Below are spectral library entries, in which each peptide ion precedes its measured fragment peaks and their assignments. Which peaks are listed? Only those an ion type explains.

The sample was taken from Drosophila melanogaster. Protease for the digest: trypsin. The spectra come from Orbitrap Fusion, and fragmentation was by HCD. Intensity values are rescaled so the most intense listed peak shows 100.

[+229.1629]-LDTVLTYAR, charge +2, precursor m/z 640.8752
- 1035.591 (8%) [b7]
- 1017.579 (11%) [b7-H2O]
- 938.492 (45%) [y8]
- 872.527 (45%) [b6]
- 854.517 (45%) [b6-H2O]
- 823.465 (86%) [y7]
- 771.480 (63%) [b5]
- 743.485 (7%) [a5]
- 722.417 (11%) [y6]
- 658.395 (88%) [b4]
- 631.867 (13%) [p-H2O++]
- 630.401 (18%) [a4]
- 623.349 (14%) [y5]
- 559.327 (51%) [b3]
- 531.332 (6%) [a3]
- 510.265 (10%) [y4]
- 493.239 (6%) [y4-NH3]
- 458.280 (66%) [b2]
- 409.218 (8%) [y3]
- 392.191 (17%) [y3-NH3]
- 343.253 (28%) [b1]
- 315.258 (26%) [a1]
- 265.117 (6%) [internal TY]
- 246.155 (10%) [y2]
- 237.123 (8%) [internal TY-CO]
- 235.107 (7%) [internal YA]
- 230.169 (100%) [tag ion]
- 229.129 (23%) [y2-NH3]
- 175.119 (92%) [y1]
- 158.092 (21%) [y1-NH3]
- 136.075 (47%) [immonium Y]
Estimated probability: 0.99